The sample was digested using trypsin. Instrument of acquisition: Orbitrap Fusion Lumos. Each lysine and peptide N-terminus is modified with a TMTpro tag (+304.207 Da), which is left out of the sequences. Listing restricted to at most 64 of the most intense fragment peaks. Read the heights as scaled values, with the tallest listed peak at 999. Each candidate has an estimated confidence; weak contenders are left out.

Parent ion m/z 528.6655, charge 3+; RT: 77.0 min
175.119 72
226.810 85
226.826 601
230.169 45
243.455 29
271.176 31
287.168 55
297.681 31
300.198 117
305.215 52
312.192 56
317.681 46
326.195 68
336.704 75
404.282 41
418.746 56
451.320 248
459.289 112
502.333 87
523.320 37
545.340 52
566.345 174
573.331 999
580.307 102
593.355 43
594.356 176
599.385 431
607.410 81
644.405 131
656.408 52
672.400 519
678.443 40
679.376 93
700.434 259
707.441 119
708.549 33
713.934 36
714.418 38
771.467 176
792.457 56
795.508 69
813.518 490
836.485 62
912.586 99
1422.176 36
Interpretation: PGNVVLTPTILR
Probability: 0.99
Also possible: none
PTMs: only the fixed ones
Theoretical neutral mass: 1582.9731 Da
Precursor error: +1.0 ppm
Observed mass: 1582.975 Da
Residues whose order the peaks leave open: P1-G2, T9-L11
Peak labels:
mz,ion
175.119,y_1
502.333,y_4
599.385,y_5
300.198,y_5++
700.434,y_6
813.518,y_7
912.586,y_8
459.289,b_2
573.331,b_3
672.400,b_4
771.467,b_5
271.176,y_2-NH3
795.508,y_7-H2O
545.340,a_3
644.405,a_4
312.192,int LTP
305.215,cleaved tag